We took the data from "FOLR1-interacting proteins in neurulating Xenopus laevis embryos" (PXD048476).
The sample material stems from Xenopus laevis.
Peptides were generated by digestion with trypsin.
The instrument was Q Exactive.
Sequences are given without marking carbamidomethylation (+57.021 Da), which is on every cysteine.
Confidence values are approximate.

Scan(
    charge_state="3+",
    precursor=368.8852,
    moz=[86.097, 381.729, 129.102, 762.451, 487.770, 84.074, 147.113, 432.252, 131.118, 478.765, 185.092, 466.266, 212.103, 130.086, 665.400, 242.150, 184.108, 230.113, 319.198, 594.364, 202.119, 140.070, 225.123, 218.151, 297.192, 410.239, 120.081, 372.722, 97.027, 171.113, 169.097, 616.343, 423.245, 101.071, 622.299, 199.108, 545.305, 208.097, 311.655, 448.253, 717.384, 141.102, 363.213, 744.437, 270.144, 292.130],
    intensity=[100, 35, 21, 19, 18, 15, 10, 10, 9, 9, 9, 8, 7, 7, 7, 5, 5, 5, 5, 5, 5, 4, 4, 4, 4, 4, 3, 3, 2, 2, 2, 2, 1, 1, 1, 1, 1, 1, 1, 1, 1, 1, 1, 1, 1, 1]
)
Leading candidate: IQTPAKFTAK 0.99
PTMs: none
Chemical formula: C51H85N13O14
Monoisotopic mass: 1103.6339 Da
Error: -0.1 ppm
Matched intensity: 83%
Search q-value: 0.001
Ions assigned: 86.097 L/I immonium | 101.071 Q immonium | 120.081 F immonium | 129.102 y1-H2O | 130.086 y1-NH3 | 141.102 int. PA-CO | 147.113 y1 | 169.097 int. PA | 171.113 int. TP-CO | 199.108 int. TP | 202.119 int. QT-CO | 212.103 int. QT-H2O | 218.151 y2 | 225.123 b2-NH3 | 230.113 int. QT | 242.150 b2 | 270.144 int. TPA | 297.192 int. PAK | 319.198 y3 | 363.213 prec-NH3(3+) | 372.722 y7-H2O(2+) | 381.729 y7(2+) | 423.245 y8-H2O(2+) | 432.252 y8(2+) | 448.253 y4-H2O | 466.266 y4 | 487.770 y9-NH3(2+) | 545.305 int. PAKFT | 594.364 y5 | 616.343 int. PAKFTA | 665.400 y6 | 744.437 y7-H2O | 762.451 y7